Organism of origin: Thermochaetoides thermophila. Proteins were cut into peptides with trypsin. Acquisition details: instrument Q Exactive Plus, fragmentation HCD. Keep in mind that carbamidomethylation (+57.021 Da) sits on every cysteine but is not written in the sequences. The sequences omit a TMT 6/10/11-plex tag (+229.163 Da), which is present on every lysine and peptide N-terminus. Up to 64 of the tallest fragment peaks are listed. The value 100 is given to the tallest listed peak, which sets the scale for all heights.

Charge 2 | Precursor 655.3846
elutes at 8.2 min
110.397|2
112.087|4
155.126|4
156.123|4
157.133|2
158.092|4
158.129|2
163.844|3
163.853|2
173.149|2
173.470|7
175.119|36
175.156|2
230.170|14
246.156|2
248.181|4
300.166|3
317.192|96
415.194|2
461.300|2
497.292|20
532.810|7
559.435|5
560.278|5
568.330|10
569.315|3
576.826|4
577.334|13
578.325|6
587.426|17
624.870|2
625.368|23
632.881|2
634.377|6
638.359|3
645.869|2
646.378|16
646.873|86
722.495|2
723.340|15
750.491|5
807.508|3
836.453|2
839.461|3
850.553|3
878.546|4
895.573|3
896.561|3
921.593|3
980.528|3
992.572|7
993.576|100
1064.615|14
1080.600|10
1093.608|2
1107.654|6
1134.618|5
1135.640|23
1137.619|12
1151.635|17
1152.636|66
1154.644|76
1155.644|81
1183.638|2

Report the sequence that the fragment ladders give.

The precursor at m/z 655.3846 with charge 2+ has a neutral mass of 1308.755 Da.

y ladder (C-terminus first), start = water + proton (19.018):
y1 175.119: +156.101 = R
y2 246.156: +71.037 = A
y3 317.192: +71.036 = A
y ion 560.278: +243.086 = perhaps D + Q, or E + N, or G + W (order unknown)
y ion 723.340: +163.062 = Y
Going from the last y ion to the whole peptide (MH+): 586.42 = K(+229.16) with the terminal +229.16

Take a proton (1.007) as the start and read the b series from the N-terminus:
b1 587.426: +586.419 = K(+229.16) with the terminal +229.16
b2 750.491: +163.065 = Y
b3 807.508: +57.017 = G
b4 878.546: +71.038 = A
b5 993.576: +115.030 = D
b6 1064.615: +71.039 = A
b7 1135.640: +71.025 = A
Gap from the last b ion to MH+ - H2O: 156.11 = R

matched_peptide = KYGADAAR; calculated_mass = 1308.756 Da.

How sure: confident, 99%
Matched peaks:
175.119 y1
246.156 y2
317.192 y3
560.278 y6
723.340 y7
587.426 b1
750.491 b2
807.508 b3
878.546 b4
993.576 b5
497.292 b5(2+)
1064.615 b6
532.810 b6(2+)
1135.640 b7
568.330 b7(2+)
158.092 y1-NH3
300.166 y3-NH3
415.194 y4-NH3
559.435 a1
722.495 a2
850.553 a4
1107.654 a7
646.378 prec-H2O(2+)
646.873 prec-NH3(2+)
112.087 immonium R-NH3
230.170 tag ion